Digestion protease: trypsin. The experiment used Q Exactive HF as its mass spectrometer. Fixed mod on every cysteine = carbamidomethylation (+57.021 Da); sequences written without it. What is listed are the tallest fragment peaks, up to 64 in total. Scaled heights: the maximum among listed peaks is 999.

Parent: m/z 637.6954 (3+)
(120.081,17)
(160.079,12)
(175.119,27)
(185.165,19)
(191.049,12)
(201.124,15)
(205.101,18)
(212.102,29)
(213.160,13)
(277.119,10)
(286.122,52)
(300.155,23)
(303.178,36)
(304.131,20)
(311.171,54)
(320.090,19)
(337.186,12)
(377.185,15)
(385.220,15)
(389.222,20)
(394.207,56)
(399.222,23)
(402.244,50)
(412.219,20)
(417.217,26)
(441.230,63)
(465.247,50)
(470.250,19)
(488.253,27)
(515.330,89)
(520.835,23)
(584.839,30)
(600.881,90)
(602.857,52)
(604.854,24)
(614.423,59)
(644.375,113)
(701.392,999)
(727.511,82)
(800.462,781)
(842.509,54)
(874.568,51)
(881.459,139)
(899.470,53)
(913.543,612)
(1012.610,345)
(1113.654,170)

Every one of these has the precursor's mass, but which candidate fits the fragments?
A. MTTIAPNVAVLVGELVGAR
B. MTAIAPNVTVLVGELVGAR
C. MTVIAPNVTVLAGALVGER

Candidate B, MTAIAPNVTVLVGELVGAR. Matched b and y ions by option: 10 for A, 14 for B and 3 for C.

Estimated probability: 0.99
Assigned peaks: y7 (701.392), y8 (800.462), y9 (913.543), y10 (1012.610), y11 (1113.654), b9-H2O (881.459), y6 (644.375), y5 (515.330), internal-PNV (311.171), b9 (899.470), b3-H2O (286.122), y4 (402.244), y3 (303.178), internal-PN (212.102), b5 (488.253), y1 (175.119), b4 (417.217), internal-GEL (300.155), internal-LVGE (399.222), a4 (389.222), internal-PNVT (412.219), b3 (304.131), b5-H2O (470.250), internal-VL-CO (185.165), a2 (205.101), y4-NH3 (385.220), internal-VT (201.124), internal-VL (213.160)